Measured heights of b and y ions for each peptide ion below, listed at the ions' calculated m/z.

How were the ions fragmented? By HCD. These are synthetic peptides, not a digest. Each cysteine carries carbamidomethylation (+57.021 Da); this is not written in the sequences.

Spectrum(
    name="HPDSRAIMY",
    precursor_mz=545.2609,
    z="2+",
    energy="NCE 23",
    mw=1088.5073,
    mz=[182.0812, 235.1190, 313.1216, 350.1459, 389.2037, 454.7240, 476.7315, 664.3162, 740.3760, 777.4002, 855.4029, 908.4407, 952.4557],
    i=[90, 240, 50, 50, 80, 220, 709, 30, 180, 50, 290, 40, 999],
    label=["y1", "b2", "y2", "b3", "b7^2+", "b8^2+", "y8^2+", "b6", "y6", "b7", "y7", "b8", "y8"]
)

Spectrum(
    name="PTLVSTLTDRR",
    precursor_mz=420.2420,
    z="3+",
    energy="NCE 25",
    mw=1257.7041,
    mz=[166.1137, 175.1190, 199.1077, 312.1918, 331.2201, 381.2169, 424.7329, 474.2671, 530.8091, 581.3329],
    i=[80, 20, 110, 20, 90, 20, 120, 270, 769, 999],
    label=["y2^2+", "y1", "b2", "b3", "y2", "y6^2+", "y7^2+", "y8^2+", "y9^2+", "y10^2+"]
)

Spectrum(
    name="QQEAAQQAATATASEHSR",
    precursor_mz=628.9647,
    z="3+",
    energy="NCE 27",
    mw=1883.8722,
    mz=[175.1190, 257.1244, 262.1510, 308.1459, 343.6645, 386.1670, 394.1883, 399.2099, 429.7068, 457.2041, 480.2307, 515.7493, 528.2525, 551.2678, 615.2845, 656.2998, 679.3264, 686.3217, 714.8449, 750.3635, 784.3584, 787.3693, 814.8848, 855.3955, 858.4064, 878.9141, 926.4326, 959.4541, 1030.4912, 1101.5283, 1229.5869],
    i=[40, 260, 100, 40, 70, 70, 180, 200, 170, 40, 300, 300, 240, 370, 989, 110, 619, 460, 999, 569, 70, 819, 629, 40, 529, 20, 50, 619, 420, 200, 60],
    label=["y1", "b2", "y2", "y5^2+", "y6^2+", "b3", "y7^2+", "y3", "y8^2+", "b4", "y9^2+", "y10^2+", "y4", "y11^2+", "y5", "b6", "y13^2+", "y6", "y14^2+", "y15^2+", "b7", "y7", "y16^2+", "b8", "y8", "y17^2+", "b9", "y9", "y10", "y11", "y12"]
)

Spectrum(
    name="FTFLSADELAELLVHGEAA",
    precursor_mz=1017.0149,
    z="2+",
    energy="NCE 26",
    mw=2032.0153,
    mz=[161.0921, 249.1234, 347.1561, 396.1918, 484.2150, 509.2758, 583.2834, 596.3079, 667.3450, 696.3675, 719.3646, 782.3719, 809.4516, 819.4227, 843.9405, 892.9569, 911.4146, 938.4942, 943.4807, 1009.5313, 1024.4985, 1095.5356, 1122.6154, 1224.5782, 1251.6580, 1337.6624, 1366.6849, 1437.7220, 1450.7465, 1524.7540, 1637.8381, 1784.9065],
    i=[48, 435, 32, 806, 870, 338, 451, 210, 129, 548, 32, 161, 451, 48, 48, 129, 193, 548, 32, 999, 177, 113, 500, 97, 306, 64, 612, 564, 48, 999, 226, 64],
    label=["y2", "b2", "y4", "b3", "y5", "b4", "y6", "b5", "b6", "y7", "y14^2+", "b7", "y8", "y16^2+", "b15^2+", "y17^2+", "b8", "y9", "y18^2+", "y10", "b9", "b10", "y11", "b11", "y12", "b12", "y13", "y14", "b13", "y15", "y16", "y17"]
)

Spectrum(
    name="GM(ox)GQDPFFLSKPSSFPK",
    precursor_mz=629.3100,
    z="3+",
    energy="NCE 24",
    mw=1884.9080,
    mz=[205.0641, 244.1656, 262.0856, 390.1442, 439.2425, 495.7846, 505.1711, 569.3188, 642.8530, 662.3508, 691.3793, 748.8928, 790.4457, 812.9221, 841.4329, 877.4778, 990.5618, 1137.6302],
    i=[190, 40, 40, 30, 20, 30, 30, 30, 30, 90, 549, 310, 10, 70, 999, 30, 20, 10],
    label=["b2", "y2", "b3", "b4", "y8^2+", "y9^2+", "b5", "y10^2+", "y11^2+", "y6", "y12^2+", "y13^2+", "y7", "y14^2+", "y15^2+", "y8", "y9", "y10"]
)